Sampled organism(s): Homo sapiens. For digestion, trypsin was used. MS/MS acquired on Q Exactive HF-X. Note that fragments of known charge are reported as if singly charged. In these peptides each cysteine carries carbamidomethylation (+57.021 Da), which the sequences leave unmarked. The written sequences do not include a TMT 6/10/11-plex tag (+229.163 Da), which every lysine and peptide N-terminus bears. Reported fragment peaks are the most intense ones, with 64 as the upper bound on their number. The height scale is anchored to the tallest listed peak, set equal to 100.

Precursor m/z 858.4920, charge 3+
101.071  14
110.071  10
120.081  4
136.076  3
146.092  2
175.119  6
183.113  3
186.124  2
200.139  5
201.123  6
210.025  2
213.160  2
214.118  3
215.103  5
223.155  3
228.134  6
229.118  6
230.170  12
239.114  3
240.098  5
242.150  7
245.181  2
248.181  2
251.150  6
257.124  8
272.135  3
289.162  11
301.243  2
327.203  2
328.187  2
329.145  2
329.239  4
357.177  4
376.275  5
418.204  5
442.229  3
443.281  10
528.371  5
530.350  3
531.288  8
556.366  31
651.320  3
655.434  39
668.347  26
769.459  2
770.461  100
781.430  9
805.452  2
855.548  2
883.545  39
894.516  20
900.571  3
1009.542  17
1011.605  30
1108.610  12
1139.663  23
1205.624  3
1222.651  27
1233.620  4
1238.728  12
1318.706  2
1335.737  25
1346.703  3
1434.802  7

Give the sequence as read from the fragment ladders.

At charge 3+, a precursor m/z of 858.4920 gives a neutral mass of 2572.454 Da.

y series, read from the C-terminus, starting from water plus a proton (19.018):
y1 175.119: +156.101 = R
y2 289.162: +114.043 = N
y3 418.204: +129.042 = E
y4 531.288: +113.084 = L/I
y5 668.347: +137.059 = H
y6 781.430: +113.083 = L/I
y7 894.516: +113.086 = L/I
y8 1009.542: +115.026 = D
y9 1108.610: +99.068 = V
y10 1222.651: +114.041 = N
y11 1335.737: +113.086 = L/I
y12 1434.802: +99.065 = V
Difference between MH+ and the last y ion: 1138.66 = a gap (residues unknown)

b ladder from the N-terminus, baseline proton = 1.007:
b1 329.239: +328.232 = V with the terminal +229.16
b2 443.281: +114.042 = N
b3 556.366: +113.085 = L/I
b4 655.434: +99.068 = V
b5 770.461: +115.027 = D
b6 883.545: +113.084 = L/I
b7 1011.605: +128.060 = Q
b8 1139.663: +128.058 = Q
b9 1238.728: +99.065 = V

The peptide in the match is VNIVDLQQVINVDLIHIENR, at 2572.454 Da by calculation. The mass differences alone cannot distinguish L from I.

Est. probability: 99%
Annotation: 175.12 is y1 | 289.16 is y2 | 418.20 is y3 | 531.29 is y4 | 668.35 is y5 | 781.43 is y6 | 894.52 is y7 | 1009.54 is y8 | 1108.61 is y9 | 1222.65 is y10 | 1335.74 is y11 | 1434.80 is y12 | 329.24 is b1 | 443.28 is b2 | 556.37 is b3 | 655.43 is b4 | 770.46 is b5 | 883.55 is b6 | 1011.61 is b7 | 1139.66 is b8 | 1238.73 is b9 | 272.14 is y2-NH3 | 651.32 is y5-NH3 | 1205.62 is y10-NH3 | 1318.71 is y11-NH3 | 301.24 is a1 | 528.37 is a3 | 855.55 is a6 | 186.12 is internal NV-CO | 200.14 is internal NI-CO | 201.12 is internal DL-CO | 213.16 is internal IV | 214.12 is internal NV | 215.10 is internal VD | 223.16 is internal IH-CO | 228.13 is internal NI | 229.12 is internal DL | 242.15 is internal LQ | 251.15 is internal IH | 257.12 is internal QQ | 327.20 is internal NIV | 328.19 is internal IVD | 329.15 is internal NVD | 357.18 is internal DLQ | 442.23 is internal NIVD | 101.07 is imm. Q | 110.07 is imm. H | 230.17 is cleaved tag